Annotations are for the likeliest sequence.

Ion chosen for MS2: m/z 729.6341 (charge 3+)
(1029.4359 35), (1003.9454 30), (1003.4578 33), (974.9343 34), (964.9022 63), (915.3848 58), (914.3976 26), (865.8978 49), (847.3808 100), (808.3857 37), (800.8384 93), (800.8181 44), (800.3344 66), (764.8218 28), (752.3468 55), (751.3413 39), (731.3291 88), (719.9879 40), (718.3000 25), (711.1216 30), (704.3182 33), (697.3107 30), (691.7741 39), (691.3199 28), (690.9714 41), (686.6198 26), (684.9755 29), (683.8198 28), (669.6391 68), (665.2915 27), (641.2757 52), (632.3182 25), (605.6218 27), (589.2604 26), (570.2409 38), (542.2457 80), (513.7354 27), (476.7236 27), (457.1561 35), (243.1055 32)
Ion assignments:
847.3808,y7
764.8218,y12(2+)
800.3344,y13(2+)
914.3976,y15(2+)
964.9022,y16(2+)
1029.4359,y17(2+)
691.7741,y11-17(2+)
751.3413,y13-98(2+)
457.1561,b4-18
570.2409,b5-18
641.2757,b6-18
513.7354,b9-18(2+)
800.8384,y13(2+) isotope
Sequence: EETDIAEQKS(ph)EPMEVDEK
Match probability: 0.90
PTMs: phosphorylation on S10 | Precursor mass error: -7.7 ppm | Bond coverage: 6 of 17 | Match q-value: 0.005 | Protein match: CREB-binding protein (CREBBP, Q92793) | Taxon: Homo sapiens | Neutral mass: 2185.880 Da

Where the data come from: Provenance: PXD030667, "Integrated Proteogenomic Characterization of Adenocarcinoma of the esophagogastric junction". The sample comes from Homo sapiens. The peptides result from digestion with trypsin. Note that the instrument was autoflex.